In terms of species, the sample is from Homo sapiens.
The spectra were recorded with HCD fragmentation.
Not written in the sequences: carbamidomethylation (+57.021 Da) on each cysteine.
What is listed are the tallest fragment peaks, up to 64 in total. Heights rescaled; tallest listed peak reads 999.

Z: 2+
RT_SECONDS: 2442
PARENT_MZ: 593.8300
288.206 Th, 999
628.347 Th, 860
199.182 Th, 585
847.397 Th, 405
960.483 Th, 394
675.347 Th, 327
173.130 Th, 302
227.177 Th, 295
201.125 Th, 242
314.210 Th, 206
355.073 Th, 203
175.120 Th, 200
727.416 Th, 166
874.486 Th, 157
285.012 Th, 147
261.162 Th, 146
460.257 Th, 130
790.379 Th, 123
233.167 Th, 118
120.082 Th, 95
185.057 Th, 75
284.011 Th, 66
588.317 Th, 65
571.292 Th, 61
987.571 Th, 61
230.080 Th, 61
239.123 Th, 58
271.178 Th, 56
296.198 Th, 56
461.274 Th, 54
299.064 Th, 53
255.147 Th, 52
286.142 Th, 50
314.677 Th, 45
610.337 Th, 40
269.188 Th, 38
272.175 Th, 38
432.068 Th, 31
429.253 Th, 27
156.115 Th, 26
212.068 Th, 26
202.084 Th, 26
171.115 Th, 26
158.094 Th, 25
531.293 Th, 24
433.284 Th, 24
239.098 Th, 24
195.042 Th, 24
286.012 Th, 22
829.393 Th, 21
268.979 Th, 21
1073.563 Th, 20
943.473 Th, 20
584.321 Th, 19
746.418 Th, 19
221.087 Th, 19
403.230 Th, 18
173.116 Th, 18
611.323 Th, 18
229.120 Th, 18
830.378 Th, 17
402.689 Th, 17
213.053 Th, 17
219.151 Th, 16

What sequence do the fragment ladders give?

Precursor at m/z 593.8300 and 2+, hence neutral mass 1185.645 Da.

Reading from the C-terminal end, the y series starts at water plus a proton (19.018):
y1 175.120: +156.102 = R
y2 288.206: +113.086 = L/I
y3 403.230: +115.024 = D
y4 460.257: +57.027 = G
y5 588.317: +128.060 = Q
y6 675.347: +87.030 = S
y7 790.379: +115.032 = D
y8 847.397: +57.018 = G
y9 960.483: +113.086 = L/I
y10 1073.563: +113.080 = L/I
Last y -> MH+ (whole peptide): 113.09 = L/I

Peptide match ILLGDSQGDLR; calc. mass 1185.635 Da. Note that the steps do not separate L from I.

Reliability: almost certain
Annotated peaks: 175.120 y1; 288.206 y2; 403.230 y3; 460.257 y4; 588.317 y5; 675.347 y6; 790.379 y7; 847.397 y8; 960.483 y9; 1073.563 y10; 227.177 b2; 158.094 y1-NH3; 271.178 y2-NH3; 571.292 y5-NH3; 829.393 y8-H2O; 830.378 y8-NH3; 199.182 a2; 171.115 internal-LG; 201.125 internal-DL-CO; 229.120 internal-DL; 286.142 internal-LGD